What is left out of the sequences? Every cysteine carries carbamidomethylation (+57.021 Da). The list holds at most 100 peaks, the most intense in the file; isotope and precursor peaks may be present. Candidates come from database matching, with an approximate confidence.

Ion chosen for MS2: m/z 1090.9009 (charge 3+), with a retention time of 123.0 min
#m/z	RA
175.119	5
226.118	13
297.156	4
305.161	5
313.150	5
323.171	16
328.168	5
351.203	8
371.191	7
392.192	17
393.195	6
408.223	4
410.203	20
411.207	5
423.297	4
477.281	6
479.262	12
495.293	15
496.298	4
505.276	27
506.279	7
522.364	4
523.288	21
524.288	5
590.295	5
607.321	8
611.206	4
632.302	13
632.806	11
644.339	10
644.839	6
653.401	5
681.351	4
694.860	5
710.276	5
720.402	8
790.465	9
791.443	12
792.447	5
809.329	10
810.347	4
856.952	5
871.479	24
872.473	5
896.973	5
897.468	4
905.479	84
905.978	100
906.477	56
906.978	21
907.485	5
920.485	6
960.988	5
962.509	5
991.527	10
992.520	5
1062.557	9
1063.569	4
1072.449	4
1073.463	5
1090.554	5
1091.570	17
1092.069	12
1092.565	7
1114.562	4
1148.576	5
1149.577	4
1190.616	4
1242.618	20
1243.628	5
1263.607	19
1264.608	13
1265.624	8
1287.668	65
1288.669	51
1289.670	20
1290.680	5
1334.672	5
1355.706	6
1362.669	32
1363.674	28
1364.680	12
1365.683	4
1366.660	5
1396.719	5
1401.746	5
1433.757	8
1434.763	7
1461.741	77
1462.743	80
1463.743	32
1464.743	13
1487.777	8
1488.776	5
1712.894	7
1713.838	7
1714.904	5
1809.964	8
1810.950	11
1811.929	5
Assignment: MPVLLVHGDADDVVPPQSLPQAAEALQGAGFK
Reliability: high, 99%
Modifications: none | Elemental formula: C146H232N38O45S | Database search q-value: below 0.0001 | Taxon: Ruegeria pomeroyi | Measured neutral mass: 3269.681 Da | Residues whose order the peaks leave open: M1-V3, L4-V6, G8-D9, A10-D11, P16-Q17, S18-L19, G28-A29, G30-K32
Annotated peaks: y3 at 351.203; y5 at 479.262; y6 at 607.321; y7 at 720.402; y8 at 791.443; y9 at 920.485; y10 at 991.527; y11 at 1062.557; y12 at 1190.616; y13 at 1287.668; y13++ at 644.339; y15 at 1487.777; y17 at 1712.894; y17++ at 856.952; y18 at 1809.964; y18++ at 905.479; b3 at 328.168; b6 at 653.401; b7 at 790.465; b9 at 962.509; b11 at 1148.576; b12 at 1263.607; b12++ at 632.302; b13 at 1362.669; b14 at 1461.741; b27++ at 1396.719; y6-NH3 at 590.295; y18-NH3++ at 896.973; a13 at 1334.672; internal PQ at 226.118; internal PQA at 297.156; internal PQS at 313.150; internal PPQ at 323.171; internal PPQS at 410.203; internal PVLL at 423.297; internal PVLLV at 522.364; internal PPQSL at 523.288; internal PPQS M+1 at 411.207; internal PPQSL M+1 at 524.288; b12++ M+1 at 632.806; y13++ M+1 at 644.839; y8 M+1 at 792.447; y18-NH3++ M+1 at 897.468; y18++ M+1 at 905.978; y18++ M+2 at 906.477; y18++ M+3 at 906.978; y11 M+1 at 1063.569; b11 M+1 at 1149.577; b12 M+1 at 1264.608; y13 M+1 at 1288.669; y13 M+2 at 1289.670; y13 M+3 at 1290.680; b13 M+1 at 1363.674; b13 M+2 at 1364.680; b13 M+3 at 1365.683; b14 M+1 at 1462.743; b14 M+2 at 1463.743; b14 M+3 at 1464.743; y15 M+1 at 1488.776

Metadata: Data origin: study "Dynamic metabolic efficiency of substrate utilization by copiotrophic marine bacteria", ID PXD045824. Species in the dataset: Alteromonas macleodii and Ruegeria pomeroyi DSS-3. Experimental condition: strain: DSS-3; material: cells; medium: acetate. The digesting enzyme was trypsin. Recorded on Orbitrap Fusion.